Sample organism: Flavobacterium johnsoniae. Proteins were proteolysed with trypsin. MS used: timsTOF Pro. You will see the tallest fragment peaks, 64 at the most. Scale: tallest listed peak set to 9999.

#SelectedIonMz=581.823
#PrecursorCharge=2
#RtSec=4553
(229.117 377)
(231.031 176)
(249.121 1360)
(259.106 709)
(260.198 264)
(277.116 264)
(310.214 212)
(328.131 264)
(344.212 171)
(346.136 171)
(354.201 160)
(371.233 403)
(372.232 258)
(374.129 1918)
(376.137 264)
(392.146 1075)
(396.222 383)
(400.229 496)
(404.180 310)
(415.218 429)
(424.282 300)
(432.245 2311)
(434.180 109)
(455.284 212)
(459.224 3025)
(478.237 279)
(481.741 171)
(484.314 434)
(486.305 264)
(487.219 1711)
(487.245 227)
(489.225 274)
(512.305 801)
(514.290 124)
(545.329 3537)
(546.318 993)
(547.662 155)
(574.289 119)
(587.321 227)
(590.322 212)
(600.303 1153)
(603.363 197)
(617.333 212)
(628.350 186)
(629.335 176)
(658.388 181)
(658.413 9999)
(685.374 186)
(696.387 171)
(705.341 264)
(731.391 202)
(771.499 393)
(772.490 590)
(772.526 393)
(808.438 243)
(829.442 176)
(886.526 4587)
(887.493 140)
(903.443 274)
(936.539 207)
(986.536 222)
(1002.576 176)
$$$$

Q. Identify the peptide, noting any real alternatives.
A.
- EFDILIGDIK, 0.99

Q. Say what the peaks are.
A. internal DI at 229.117; a2 at 249.121; b2-H2O at 259.106; y2 at 260.198; b2 at 277.116; b3-H2O at 374.129; b3 at 392.146; y4-NH3 at 415.218; y4 at 432.245; internal DILI at 455.284; b4-H2O at 487.219; y5 at 545.329; b5-H2O at 600.303; y6 at 658.413; b6 at 731.391; y7 at 771.499; y8 at 886.526; b8 at 903.443

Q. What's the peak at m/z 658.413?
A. For m/z 658.413, the assignment is y6: the last 6 residues (LIGDIK), charge 1+.

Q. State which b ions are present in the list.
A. b2, b3, b6 and b8.

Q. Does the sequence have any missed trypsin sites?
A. Missed sites: 0.